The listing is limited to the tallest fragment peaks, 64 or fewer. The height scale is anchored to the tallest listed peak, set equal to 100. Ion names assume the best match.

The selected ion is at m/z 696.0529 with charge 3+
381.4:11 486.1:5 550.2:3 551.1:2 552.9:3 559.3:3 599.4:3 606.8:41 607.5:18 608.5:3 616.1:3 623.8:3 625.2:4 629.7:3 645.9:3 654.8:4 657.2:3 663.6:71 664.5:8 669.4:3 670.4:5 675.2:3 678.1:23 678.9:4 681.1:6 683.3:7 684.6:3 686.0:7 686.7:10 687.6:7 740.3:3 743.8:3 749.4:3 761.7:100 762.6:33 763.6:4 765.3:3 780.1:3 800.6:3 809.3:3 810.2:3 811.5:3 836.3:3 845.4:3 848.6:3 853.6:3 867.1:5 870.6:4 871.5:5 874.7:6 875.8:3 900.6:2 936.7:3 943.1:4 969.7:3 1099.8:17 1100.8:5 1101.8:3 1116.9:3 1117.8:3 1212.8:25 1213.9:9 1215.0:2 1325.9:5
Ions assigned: 607.5 (y5) | 761.7 (y7) | 381.4 (y7++) | 874.7 (y8) | 1116.9 (y10) | 871.5 (b9) | 1099.8 (b11) | 1212.8 (b12) | 606.8 (b12++) | 1325.9 (b13) | 663.6 (b13++) | 853.6 (b9-H2O) | 762.6 (y7 13C) | 875.8 (y8 13C) | 1100.8 (b11 13C) | 1213.9 (b12 13C)
Putative peptide: AASGDLENLVELLPGFLSLK
Estimated confidence: highly likely
PTMs: none; Monoisotopic mass: 2085.1358 Da; Share of listed intensity explained: 64%; Bond coverage: 6 of 19; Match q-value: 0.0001; Precursor neutral mass: 2085.137 Da

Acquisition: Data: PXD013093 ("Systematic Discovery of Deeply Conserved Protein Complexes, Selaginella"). The biological material was derived from Selaginella moellendorffii. Native extract in Tris/NaCl/NP40 buffer; SEC or triple-column ion exchange (PolyWax, PolyWax, PolyCAT) HPLC fractionation; SP3 or ultrafiltration buffer exchange, reduction/alkylation, trypsin digest, C18 desalting; 75 min data-dependent LC-MS/MS on Orbitrap Fusion/Lumos. Conditions of this sample: run type: fraction series; material: green tissue; extract: native protein extract, size exclusion chromatography; fraction: SEC fraction 20. Protease used: trypsin. What were the spectra measured on? Orbitrap Fusion Lumos. Low-resolution MS/MS; allow 0.5 m/z on fragment masses.